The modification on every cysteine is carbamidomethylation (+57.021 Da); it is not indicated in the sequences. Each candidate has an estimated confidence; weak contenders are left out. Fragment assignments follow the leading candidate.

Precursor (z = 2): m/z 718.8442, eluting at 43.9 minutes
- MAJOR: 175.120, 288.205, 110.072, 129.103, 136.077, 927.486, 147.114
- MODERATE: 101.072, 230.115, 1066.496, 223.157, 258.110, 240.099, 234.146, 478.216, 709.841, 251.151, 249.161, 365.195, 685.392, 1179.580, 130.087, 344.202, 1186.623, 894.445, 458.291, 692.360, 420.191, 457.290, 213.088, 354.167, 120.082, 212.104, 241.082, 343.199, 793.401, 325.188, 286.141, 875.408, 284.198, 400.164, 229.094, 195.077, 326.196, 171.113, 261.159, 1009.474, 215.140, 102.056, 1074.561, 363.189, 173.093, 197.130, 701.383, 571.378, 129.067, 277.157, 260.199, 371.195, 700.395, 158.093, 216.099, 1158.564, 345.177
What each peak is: 147.11 (y1 +K), 234.15 (y2 +S), 363.19 (y3 +E), 478.22 (y4 +D), 793.40 (y7 +TTI), 894.45 (y8 +T), 1009.47 (y9 +D), 1066.50 (y10 +G), 1179.58 (y11 +L), 258.11 (b2 +QE), 371.20 (b3 +L), 129.10 (y1-H2O), 130.09 (y1-NH3), 345.18 (y3-H2O), 240.10 (b2-H2O), 241.08 (b2-NH3), 354.17 (b3-NH3), 101.07 (a1), 230.12 (a2), 343.20 (a3), 709.84 (p-H2O++), 286.14 (internal-LGD), 102.06 (Imm-E)
Plausible peptides:
1. QELGDTTTIDESK: secure
Modifications: none | Error: +4.2 ppm | Bond coverage: 9 of 12 | Species: Candida albicans | Order not fixed by the main ion series: Q1-E2, T7-I9

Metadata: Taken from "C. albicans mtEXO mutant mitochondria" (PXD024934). The sample material stems from Candida albicans. Conditions of this sample: material: isolated mitochondria; extract: FASP trypsin digest. The enzyme used for digestion was trypsin. Fragmentation: HCD; instrument: LTQ Orbitrap Elite.